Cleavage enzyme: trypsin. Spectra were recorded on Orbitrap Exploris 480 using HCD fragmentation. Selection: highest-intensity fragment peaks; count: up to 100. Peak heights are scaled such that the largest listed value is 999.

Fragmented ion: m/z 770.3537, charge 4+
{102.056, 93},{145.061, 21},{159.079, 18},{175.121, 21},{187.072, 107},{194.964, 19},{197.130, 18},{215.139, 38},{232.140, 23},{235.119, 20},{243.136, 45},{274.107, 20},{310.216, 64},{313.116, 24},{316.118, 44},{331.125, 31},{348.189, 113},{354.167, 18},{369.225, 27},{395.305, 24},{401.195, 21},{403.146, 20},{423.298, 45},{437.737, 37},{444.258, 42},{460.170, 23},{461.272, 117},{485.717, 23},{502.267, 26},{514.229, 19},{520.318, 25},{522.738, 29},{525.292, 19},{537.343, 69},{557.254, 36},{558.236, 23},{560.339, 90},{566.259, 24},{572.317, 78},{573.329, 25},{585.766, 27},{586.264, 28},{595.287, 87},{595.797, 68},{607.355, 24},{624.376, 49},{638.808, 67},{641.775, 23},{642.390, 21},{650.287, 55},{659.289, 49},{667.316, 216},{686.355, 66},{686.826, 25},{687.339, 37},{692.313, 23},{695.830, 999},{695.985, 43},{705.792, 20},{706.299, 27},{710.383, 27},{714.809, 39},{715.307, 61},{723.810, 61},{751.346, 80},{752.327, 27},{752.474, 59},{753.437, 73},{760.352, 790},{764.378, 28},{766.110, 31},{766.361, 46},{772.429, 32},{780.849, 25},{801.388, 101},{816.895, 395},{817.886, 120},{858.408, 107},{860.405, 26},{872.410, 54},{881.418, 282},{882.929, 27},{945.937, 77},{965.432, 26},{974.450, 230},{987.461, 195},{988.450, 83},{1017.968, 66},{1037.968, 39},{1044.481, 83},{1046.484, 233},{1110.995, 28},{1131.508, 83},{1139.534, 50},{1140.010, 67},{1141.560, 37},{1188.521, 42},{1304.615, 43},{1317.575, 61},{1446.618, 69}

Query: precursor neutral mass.
Applying (m/z − 1.00728) × 4 yields 3077.386 Da.

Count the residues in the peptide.
Residue count: 31.

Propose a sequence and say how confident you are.
1. SRLSQNDGEGSGEELEGGSGEEFGAGPGRGR	99%

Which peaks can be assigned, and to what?
m/z 175.12: y1
m/z 232.14: y2
m/z 243.14: y8^3
m/z 437.74: y9^2
m/z 595.29: y12^2
m/z 638.81: y13^2
m/z 667.32: y14^2
m/z 695.83: y15^2
m/z 760.35: y16^2
m/z 816.90: y17^2
m/z 881.42: y18^2
m/z 945.94: y19^2
m/z 974.45: y20^2
m/z 1017.97: y21^2
m/z 1046.48: y22^2
m/z 1111.00: y23^2
m/z 444.26: b4
m/z 572.32: b5
m/z 686.36: b6
m/z 801.39: b7
m/z 401.20: b7^2
m/z 858.41: b8
m/z 987.46: b9
m/z 1044.48: b10
m/z 522.74: b10^2
m/z 1131.51: b11
m/z 566.26: b11^2
m/z 1188.52: b12
m/z 1317.58: b13
m/z 659.29: b13^2
m/z 1446.62: b14
m/z 723.81: b14^2
m/z 525.29: y5-NH3
m/z 710.38: y8-NH3
m/z 686.83: y15-H2O^2
m/z 751.35: y16-H2O^2
m/z 872.41: y18-H2O^2
m/z 965.43: y20-H2O^2
m/z 1037.97: y22-NH3^2
m/z 485.72: b9-NH3^2
m/z 514.23: b10-NH3^2
m/z 557.25: b11-H2O^2
m/z 585.77: b12-H2O^2
m/z 586.26: b12-NH3^2
m/z 650.29: b13-H2O^2
m/z 714.81: b14-H2O^2
m/z 715.31: b14-NH3^2
m/z 145.06: internal GS
m/z 159.08: internal GE-CO
m/z 187.07: internal GE
m/z 274.11: internal EGS
m/z 316.12: internal GEE
m/z 331.13: internal GEGS
m/z 403.15: internal SGEE
m/z 102.06: imm E